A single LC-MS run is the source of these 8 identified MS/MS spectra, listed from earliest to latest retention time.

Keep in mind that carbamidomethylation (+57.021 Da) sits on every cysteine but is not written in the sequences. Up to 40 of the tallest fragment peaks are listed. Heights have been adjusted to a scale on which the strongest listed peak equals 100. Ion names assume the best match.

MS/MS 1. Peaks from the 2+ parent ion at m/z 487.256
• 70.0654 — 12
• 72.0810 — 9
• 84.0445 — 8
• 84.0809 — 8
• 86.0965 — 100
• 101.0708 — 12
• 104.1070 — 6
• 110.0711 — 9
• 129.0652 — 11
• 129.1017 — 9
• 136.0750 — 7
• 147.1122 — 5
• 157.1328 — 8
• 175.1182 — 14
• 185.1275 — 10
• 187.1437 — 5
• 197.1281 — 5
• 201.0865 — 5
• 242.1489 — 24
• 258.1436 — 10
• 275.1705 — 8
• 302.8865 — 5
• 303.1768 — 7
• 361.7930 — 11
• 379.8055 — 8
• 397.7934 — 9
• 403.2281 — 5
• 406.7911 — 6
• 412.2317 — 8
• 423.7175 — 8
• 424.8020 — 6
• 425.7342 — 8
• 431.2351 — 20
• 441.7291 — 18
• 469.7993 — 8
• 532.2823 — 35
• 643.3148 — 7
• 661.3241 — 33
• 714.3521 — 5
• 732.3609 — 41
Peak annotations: imm E-H2O at 84.04, imm L/I at 86.10, a2 at 101.07, b2 at 129.07, internal AL-CO at 157.13, y1 at 175.12, internal AL at 185.13, internal AE at 201.09, b3 at 242.15, y3 at 303.18, y5 at 431.24, y6 at 532.28, y7-H2O at 643.31, y7 at 661.32, y8-H2O at 714.35, y8 at 732.36
Best match: GALAETGAGAR
Confidence: 99%
Order taken from the database: G1-A2, G7-A8, G9-A10

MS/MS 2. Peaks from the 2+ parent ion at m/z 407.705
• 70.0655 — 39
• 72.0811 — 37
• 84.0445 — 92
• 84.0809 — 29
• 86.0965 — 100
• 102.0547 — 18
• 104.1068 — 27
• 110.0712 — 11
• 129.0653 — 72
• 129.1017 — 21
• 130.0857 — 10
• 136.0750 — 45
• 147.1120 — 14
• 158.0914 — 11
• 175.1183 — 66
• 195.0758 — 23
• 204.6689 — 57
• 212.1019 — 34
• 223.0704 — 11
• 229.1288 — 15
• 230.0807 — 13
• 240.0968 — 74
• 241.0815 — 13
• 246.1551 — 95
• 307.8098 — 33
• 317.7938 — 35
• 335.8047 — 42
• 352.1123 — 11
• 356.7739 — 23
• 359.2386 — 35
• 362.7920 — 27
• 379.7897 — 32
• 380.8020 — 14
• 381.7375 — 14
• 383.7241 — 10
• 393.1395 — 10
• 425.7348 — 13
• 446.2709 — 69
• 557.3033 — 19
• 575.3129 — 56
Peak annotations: a1 at 84.04, imm L/I at 86.10, imm E at 102.05, y1-NH3 at 158.09, y1 at 175.12, a2 at 212.10, b2-NH3 at 223.07, y2-NH3 at 229.13, b2 at 240.10, y2 at 246.16, b3-NH3 at 352.11, y3 at 359.24, y4 at 446.27, y5-H2O at 557.30, y5 at 575.31
Best match: (pyro)-QQESLAR
Confidence: 99%
Order taken from the database: Q1-Q2

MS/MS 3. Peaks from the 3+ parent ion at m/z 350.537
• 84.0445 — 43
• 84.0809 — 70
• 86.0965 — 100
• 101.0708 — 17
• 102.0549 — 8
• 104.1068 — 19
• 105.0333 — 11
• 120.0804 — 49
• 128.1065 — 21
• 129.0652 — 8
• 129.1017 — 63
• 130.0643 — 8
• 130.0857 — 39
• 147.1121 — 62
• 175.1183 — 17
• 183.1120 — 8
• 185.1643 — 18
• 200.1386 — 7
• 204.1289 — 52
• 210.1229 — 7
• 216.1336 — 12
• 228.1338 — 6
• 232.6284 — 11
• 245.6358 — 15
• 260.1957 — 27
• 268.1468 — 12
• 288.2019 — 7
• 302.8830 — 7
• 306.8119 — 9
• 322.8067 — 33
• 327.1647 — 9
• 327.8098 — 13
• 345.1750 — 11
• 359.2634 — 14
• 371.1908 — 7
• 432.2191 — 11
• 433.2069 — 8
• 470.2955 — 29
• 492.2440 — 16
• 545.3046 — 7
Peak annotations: imm E-H2O at 84.04, imm K-NH3 at 84.08, imm L/I at 86.10, imm Q at 101.07, imm E at 102.05, imm F at 120.08, y1-H2O at 129.10, y1-NH3 at 130.09, y1 at 147.11, internal QV-CO at 200.14, b2 at 216.13, internal QV at 228.13, y2 at 260.20, b3-H2O at 327.16, b3 at 345.18, y3 at 359.26, y4-NH3 at 470.30, b4 at 492.24
Best match: SKEFAQVIK
Confidence: 99%
Order taken from the database: S1-K2, A5-Q6

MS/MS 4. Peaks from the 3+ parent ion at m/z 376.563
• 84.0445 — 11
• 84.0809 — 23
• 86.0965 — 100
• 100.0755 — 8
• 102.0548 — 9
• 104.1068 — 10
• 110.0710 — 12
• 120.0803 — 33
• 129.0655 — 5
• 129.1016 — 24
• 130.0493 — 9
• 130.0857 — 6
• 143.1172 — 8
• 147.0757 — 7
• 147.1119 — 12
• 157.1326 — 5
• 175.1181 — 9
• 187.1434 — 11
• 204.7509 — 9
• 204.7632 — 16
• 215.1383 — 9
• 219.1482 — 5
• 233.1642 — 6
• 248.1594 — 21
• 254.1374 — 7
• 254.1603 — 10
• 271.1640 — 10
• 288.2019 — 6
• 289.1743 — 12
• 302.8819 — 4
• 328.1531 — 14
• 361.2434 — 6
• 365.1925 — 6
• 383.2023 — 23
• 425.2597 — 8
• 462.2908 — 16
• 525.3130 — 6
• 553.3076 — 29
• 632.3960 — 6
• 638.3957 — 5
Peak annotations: imm E-H2O at 84.04, imm K-NH3 at 84.08, imm L/I at 86.10, imm E at 102.05, y1-H2O at 129.10, y1-NH3 at 130.09, y1 at 147.11, internal IT-CO at 187.14, internal IT at 215.14, y2 at 248.16, b2 at 254.16, y3 at 361.24, b3-H2O at 365.19, b3 at 383.20, y4 at 462.29, a5 at 525.31, b5 at 553.31, y6 at 632.40
Best match: RPELGITLTK
Confidence: 99%
Order taken from the database: R1-P2

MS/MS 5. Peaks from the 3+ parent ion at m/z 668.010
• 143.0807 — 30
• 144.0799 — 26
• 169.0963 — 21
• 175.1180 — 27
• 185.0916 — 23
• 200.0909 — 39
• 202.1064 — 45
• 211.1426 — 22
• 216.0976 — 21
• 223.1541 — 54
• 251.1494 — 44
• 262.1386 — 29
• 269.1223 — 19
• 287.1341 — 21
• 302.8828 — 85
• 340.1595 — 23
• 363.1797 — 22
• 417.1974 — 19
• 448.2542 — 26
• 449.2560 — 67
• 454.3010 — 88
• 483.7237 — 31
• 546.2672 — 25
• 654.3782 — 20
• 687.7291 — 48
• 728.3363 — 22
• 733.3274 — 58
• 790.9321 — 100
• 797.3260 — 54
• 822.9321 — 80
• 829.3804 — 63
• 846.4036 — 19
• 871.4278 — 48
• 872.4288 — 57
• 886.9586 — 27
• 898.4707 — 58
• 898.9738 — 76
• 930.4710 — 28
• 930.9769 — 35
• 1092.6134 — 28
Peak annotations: b2 at 143.08, y1 at 175.12, internal ASG at 216.10, b4-H2O at 269.12, b4 at 287.13, b5-H2O at 340.16, y3 at 363.18, y7-CH4SO at 733.33, y15-CH4SO(2+) at 790.93, y7 at 797.33, y15(2+) at 822.93, y17(2+) at 886.96, y18-CH4SO(2+) at 898.47, y18-CH4SO(2+) M+1 at 898.97, y18(2+) at 930.47, y18(2+) M+1 at 930.98, b12 at 1092.61
Best match: AASGAPLRPATVLGTM(ox)EMGR
Confidence: 85%
Order taken from the database: P6-V12, G14-E17, M18-G19

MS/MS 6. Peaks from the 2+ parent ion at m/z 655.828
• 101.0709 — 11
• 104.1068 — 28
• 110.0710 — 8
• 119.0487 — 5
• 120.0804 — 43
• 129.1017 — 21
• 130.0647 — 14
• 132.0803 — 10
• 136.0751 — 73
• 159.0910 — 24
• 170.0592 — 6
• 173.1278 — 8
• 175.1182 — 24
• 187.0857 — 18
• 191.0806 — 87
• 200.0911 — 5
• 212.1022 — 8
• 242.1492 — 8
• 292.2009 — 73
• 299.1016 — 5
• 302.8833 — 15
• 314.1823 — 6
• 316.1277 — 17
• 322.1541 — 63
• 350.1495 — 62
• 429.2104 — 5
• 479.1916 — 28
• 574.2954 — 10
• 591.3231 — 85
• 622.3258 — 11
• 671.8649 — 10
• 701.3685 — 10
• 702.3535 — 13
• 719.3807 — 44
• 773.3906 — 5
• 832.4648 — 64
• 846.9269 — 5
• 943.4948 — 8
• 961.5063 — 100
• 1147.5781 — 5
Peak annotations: imm Q at 101.07, imm F at 120.08, imm Y at 136.08, imm W at 159.09, y1 at 175.12, internal IQ at 242.15, internal WE at 316.13, a2 at 322.15, b2 at 350.15, internal WEI at 429.21, b3 at 479.19, y9(2+) at 574.30, y5 at 591.32, y6-H2O at 701.37, y6-NH3 at 702.35, y6 at 719.38, y7 at 832.46, y8-H2O at 943.49, y8 at 961.51, y9 at 1147.58
Best match: YWEIQPATFR
Confidence: 99%
Order taken from the database: P6-F9

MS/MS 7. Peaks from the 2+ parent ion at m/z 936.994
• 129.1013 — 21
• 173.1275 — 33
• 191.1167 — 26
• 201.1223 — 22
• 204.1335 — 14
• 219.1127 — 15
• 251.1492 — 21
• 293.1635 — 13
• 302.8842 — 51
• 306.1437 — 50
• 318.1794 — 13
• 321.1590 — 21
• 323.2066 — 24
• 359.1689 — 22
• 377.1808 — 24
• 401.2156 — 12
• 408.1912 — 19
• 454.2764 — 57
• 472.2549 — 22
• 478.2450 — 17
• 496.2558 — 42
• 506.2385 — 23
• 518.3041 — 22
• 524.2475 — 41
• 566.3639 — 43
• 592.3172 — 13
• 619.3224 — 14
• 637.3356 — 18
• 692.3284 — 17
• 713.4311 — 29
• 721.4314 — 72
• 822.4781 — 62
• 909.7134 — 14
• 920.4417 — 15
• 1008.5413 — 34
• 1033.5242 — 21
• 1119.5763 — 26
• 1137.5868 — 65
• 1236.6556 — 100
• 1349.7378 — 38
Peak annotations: y1-H2O at 129.10, a2 at 191.12, y2 at 204.13, b2 at 219.11, internal IH at 251.15, internal FTG at 306.14, internal GFI at 318.18, b4-H2O at 359.17, b4 at 377.18, y4 at 454.28, y10-NH3(2+) at 496.26, b5-H2O at 506.24, internal PGIHI at 518.30, b5 at 524.25, b6-H2O at 619.32, b6 at 637.34, y7 at 721.43, y8 at 822.48, y10 at 1008.54, y11-H2O at 1119.58, y11 at 1137.59, y12 at 1236.66, y13 at 1349.74
Best match: AFTGFIVEADTPGIHIGK
Confidence: 99%
Order taken from the database: A1-F2, T3-G4, A9-D10, P12-I14, H15-I16, G17-K18

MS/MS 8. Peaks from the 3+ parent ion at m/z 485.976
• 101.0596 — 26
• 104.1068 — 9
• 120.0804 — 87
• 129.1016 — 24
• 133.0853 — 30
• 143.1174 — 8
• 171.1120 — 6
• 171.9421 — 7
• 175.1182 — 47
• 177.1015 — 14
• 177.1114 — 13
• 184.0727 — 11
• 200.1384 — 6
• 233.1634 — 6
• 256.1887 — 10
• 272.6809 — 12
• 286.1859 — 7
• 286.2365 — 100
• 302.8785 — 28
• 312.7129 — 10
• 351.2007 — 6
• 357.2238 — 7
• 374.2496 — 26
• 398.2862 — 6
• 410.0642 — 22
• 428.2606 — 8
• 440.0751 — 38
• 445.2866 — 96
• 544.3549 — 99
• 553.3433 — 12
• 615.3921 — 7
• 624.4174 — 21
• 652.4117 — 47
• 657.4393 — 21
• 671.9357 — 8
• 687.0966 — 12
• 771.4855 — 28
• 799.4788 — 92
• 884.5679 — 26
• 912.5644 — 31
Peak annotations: imm F at 120.08, internal VA-CO at 143.12, internal VA at 171.11, y1 at 175.12, internal AK at 200.14, y5(2+) at 272.68, y2-NH3 at 286.19, y3-NH3 at 357.22, y3 at 374.25, y4-NH3 at 428.26, y4 at 445.29, y5 at 544.35, b5 at 553.34, y11(2+) at 615.39, a6 at 624.42, b6 at 652.41, y6 at 657.44, y12(2+) at 671.94, a7 at 771.49, b7 at 799.48, a8 at 884.57, b8 at 912.56
Best match: (ac)-ALLRGVFIVAAKR
Confidence: 99%
Order taken from the database: L3-G5, A11-K12

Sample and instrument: Sample: Mus musculus. Sample conditions: treatment: anti-DBT antibody pull-down. The digestion used trypsin. Spectra were recorded on Q Exactive using HCD fragmentation.